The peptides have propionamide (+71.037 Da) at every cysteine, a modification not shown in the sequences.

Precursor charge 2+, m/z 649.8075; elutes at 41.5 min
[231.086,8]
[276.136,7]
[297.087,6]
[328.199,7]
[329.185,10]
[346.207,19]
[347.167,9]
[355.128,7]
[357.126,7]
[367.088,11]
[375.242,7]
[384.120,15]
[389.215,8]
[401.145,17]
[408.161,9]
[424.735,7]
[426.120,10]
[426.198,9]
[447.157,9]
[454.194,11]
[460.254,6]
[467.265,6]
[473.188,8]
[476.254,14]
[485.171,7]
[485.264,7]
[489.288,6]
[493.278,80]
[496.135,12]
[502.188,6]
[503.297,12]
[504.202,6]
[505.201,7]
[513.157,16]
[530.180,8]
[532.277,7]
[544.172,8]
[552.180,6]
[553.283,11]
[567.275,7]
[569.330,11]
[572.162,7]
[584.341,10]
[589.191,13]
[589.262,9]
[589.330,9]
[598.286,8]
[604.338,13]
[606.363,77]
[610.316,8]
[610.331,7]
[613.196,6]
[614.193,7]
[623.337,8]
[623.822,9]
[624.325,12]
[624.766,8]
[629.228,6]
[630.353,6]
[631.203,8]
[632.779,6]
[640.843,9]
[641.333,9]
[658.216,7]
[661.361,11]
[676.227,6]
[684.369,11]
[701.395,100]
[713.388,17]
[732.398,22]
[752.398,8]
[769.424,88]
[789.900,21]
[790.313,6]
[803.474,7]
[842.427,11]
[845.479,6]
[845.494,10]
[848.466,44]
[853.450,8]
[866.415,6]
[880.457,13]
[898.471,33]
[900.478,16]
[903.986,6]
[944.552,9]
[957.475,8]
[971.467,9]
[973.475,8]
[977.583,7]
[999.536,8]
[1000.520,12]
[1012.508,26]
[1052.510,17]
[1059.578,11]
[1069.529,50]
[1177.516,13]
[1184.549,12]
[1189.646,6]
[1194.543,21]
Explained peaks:
346.207,y3 +QAK
493.278,y4 +F
606.363,y5 +L
769.424,y6 +Y
898.471,y7 +E
1012.508,y8 +N
1069.529,y9 +G
1184.549,y10 +D
401.145,b4
530.180,b5 +E
328.199,y3-H2O
329.185,y3-NH3
476.254,y4-NH3
589.330,y5-NH3
752.398,y6-NH3
880.457,y7-H2O
1052.510,y9-NH3
384.120,b4-NH3
513.157,b5-NH3
676.227,b6-NH3
502.188,a5
389.215,int(LFQ)
460.254,int(LFQA)
Candidate peptides: {"NDGNEYLFQAK": "high, 99%"}
Monoisotopic mass: 1297.5939 Da | Matched intensity: 40% | Bonds covered: 8 of 10 | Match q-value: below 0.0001 | Source protein: Spectrin beta chain, non-erythrocytic 1 (SPTBN1, Q01082) | Protein's organism: Homo sapiens | Observed mass: 1297.600 Da | Stretches of unproven order: Q9-K11

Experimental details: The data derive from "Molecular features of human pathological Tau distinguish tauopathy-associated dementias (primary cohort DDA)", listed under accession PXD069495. The sample was obtained from Homo sapiens. The sample: material: cerebral cortex; clinical group: Alzheimer disease; extract: sarkosyl-insoluble fraction. Enzyme: trypsin. Instrument used: timsTOF Pro.